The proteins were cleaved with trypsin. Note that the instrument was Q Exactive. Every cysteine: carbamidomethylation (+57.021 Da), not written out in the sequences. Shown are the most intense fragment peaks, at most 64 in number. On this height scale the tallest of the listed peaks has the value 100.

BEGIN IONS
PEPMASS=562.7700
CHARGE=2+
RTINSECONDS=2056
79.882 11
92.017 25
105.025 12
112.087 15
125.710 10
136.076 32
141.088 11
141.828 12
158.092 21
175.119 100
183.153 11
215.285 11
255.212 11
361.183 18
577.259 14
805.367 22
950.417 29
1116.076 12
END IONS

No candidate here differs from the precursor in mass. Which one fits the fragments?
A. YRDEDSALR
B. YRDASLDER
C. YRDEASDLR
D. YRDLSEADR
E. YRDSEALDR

The peptide is YRDLSEADR (D).

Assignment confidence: 98%
Peak assignments:
| m/z | ion |
|---|---|
| 175.119 | y1 |
| 361.183 | y3 |
| 577.259 | y5 |
| 805.367 | y7 |
| 950.417 | b8 |
| 158.092 | y1-17 |
| 112.087 | imm R-17 |
| 136.076 | imm Y |